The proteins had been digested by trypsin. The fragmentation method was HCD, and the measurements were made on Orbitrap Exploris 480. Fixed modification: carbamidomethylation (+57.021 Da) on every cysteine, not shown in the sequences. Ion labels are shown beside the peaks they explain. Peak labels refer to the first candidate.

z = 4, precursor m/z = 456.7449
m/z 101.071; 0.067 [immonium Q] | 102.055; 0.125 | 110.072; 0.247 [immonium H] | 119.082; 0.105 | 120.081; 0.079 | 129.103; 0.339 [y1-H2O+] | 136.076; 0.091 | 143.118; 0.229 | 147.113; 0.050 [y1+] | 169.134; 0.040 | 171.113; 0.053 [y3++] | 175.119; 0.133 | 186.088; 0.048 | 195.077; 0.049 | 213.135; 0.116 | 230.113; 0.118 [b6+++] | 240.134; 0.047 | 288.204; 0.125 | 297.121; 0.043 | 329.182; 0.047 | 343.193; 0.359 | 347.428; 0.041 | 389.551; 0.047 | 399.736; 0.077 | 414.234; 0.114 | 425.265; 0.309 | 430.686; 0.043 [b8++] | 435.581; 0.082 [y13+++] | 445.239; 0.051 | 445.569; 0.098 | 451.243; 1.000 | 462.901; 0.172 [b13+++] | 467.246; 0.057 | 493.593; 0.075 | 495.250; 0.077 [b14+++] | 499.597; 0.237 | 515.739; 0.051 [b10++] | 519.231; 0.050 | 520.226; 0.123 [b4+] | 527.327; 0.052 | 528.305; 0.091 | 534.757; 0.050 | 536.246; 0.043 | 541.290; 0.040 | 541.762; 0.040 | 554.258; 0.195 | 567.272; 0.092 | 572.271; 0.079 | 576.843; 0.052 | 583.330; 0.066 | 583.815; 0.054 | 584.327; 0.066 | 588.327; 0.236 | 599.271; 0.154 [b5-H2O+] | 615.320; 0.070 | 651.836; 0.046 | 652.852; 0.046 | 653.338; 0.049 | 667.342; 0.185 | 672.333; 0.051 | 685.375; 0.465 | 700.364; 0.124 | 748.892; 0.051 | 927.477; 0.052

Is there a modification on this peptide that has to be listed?
Yes. On the peptide: cyclisation to pyroglutamate on the N-terminus.

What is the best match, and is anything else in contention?
1. (pyro)-QDRHPADGIGISRPPPK - 99%

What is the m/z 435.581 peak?
That's y13+++ at m/z 435.581, in other words the last 13 residues (PADGIGISRPPPK), charge 3+.